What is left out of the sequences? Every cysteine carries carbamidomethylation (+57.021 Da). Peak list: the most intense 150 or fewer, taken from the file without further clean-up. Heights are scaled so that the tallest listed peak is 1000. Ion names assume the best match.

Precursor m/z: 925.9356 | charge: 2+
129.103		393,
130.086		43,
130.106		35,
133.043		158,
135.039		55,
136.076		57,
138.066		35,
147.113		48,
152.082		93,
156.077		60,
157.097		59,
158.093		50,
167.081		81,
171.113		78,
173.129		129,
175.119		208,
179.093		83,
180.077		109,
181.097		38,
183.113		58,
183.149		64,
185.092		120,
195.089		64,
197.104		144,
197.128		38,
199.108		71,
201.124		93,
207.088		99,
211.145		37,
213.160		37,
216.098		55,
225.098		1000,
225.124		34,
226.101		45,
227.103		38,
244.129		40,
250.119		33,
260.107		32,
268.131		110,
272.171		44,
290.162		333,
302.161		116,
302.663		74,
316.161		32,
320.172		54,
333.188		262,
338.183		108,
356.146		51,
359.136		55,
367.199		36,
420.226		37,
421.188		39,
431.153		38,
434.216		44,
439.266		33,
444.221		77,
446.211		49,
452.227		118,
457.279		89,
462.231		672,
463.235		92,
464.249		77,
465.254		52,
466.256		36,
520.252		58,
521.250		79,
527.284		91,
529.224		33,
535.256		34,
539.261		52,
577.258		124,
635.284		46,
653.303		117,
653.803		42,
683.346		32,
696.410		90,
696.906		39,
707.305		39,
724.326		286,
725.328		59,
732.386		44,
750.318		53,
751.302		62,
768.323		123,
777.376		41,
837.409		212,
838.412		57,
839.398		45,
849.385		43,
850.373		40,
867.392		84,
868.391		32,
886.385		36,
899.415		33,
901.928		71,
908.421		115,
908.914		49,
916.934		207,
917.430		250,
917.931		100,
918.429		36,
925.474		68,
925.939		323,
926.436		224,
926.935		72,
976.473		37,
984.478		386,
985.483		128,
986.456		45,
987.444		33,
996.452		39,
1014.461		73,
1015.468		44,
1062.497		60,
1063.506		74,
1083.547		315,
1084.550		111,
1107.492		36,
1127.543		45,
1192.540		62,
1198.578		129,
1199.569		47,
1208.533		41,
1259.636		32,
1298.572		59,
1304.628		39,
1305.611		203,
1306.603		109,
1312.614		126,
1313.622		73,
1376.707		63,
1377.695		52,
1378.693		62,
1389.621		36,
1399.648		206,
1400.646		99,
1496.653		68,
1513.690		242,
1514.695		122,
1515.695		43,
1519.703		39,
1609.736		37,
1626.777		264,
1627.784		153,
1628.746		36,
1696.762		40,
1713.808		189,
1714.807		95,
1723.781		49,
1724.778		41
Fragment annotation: y1-NH3 at 158.093, int(SL-CO) at 173.129, y1 at 175.119, int(SL-H2O) at 183.113, a2 at 197.104, int(SL) at 201.124, b2-H2O at 207.088, b2 at 225.098, b2 isotope at 226.101, y3-NH3 at 316.161, b3-H2O at 320.172, y3 at 333.188, b3 at 338.183, int(NSND) at 431.153, b4-H2O at 434.216, y4-H2O at 444.221, b4 at 452.227, y4 at 462.231, y4 isotope at 463.235, b5-H2O at 521.250, b5 at 539.261, y5 at 577.258, b6-H2O at 635.284, b6 at 653.303, y6-NH3 at 707.305, y6 at 724.326, y6 isotope at 725.328, b7-H2O at 750.318, b7-NH3 at 751.302, b7 at 768.323, y7 at 837.409, y7 isotope at 838.412, a8 at 839.398, b8-H2O at 849.385, b8-NH3 at 850.373, b8 at 867.392, b8 isotope at 868.391, p-H2O++ at 916.934, p-H2O++ isotope at 917.430, p-H2O++ 2nd isotope at 917.931, p-H2O++ 3rd isotope at 918.429, p++ at 925.939, p++ isotope at 926.436, p++ 2nd isotope at 926.935, y8 at 984.478, y8 isotope at 985.483, b9-H2O at 996.452, b9 at 1014.461, b9 isotope at 1015.468, y9 at 1083.547, y9 isotope at 1084.550, b10 at 1127.543, y10 at 1198.578, y11 at 1312.614, y11 isotope at 1313.622, y12 at 1399.648, y12 isotope at 1400.646, y13-NH3 at 1496.653, y13 at 1513.690, y13 isotope at 1514.695, y13 2nd isotope at 1515.695, y14-NH3 at 1609.736, y14 at 1626.777, y14 isotope at 1627.784, y15 at 1713.808, y15 isotope at 1714.807
Matches:
1) HSLNSNDVFIFDEGTR - 0.99
Precursor error: -1.5 ppm
Share of listed intensity explained: 62%
Protein match: Gelsolin (EmuJ_000882300, A0A068Y9I0)

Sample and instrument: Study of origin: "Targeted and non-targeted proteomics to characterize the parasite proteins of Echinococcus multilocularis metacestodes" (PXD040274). Organism of origin: Echinococcus multilocularis. Conditions of this sample: material: metacestode vesicle tissue; method: nanoLC C18, Q Exactive, data-dependent label-free. The digestion used trypsin. Which fragmentation method? HCD.